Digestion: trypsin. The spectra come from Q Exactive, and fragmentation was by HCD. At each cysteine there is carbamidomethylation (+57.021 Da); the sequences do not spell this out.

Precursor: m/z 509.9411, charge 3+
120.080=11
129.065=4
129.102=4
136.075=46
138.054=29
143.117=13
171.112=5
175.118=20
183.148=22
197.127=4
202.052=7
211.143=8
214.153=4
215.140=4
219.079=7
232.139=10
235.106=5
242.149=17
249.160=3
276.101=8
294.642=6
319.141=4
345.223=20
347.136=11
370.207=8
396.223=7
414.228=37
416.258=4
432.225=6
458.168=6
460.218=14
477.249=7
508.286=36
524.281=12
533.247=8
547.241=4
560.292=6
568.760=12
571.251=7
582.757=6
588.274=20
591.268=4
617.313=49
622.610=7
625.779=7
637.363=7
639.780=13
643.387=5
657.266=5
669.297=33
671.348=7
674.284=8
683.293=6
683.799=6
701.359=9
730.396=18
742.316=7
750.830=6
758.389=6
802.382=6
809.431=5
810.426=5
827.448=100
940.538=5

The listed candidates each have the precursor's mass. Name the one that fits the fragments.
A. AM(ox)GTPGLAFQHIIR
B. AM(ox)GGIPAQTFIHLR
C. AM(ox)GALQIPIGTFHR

C fits best.

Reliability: secure
Ion assignments: 827.448 = y7 | 617.313 = y5 | 414.228 = y7(2+) | 183.148 = int(IP-28) | 175.118 = y1 | 588.274 = b6 | 730.396 = y6 | 242.149 = int(LQ) | 460.218 = b5 | 143.117 = int(IG-28) | 524.281 = b6-64 | 120.080 = imm F | 347.136 = b4 | 701.359 = b7 | 211.143 = int(IP) | 276.101 = b3 | 370.207 = int(GALQ) | 219.079 = b2 | 571.251 = b6-17 | 637.363 = b7-64 | 396.223 = b5-64 | 432.225 = a5 | 560.292 = y4 | 810.426 = y7-17 | 809.431 = y7-18 | 171.112 = int(IG) | 940.538 = y8 | 129.065 = int(GA) | 214.153 = int(LQ-28) | 319.141 = a4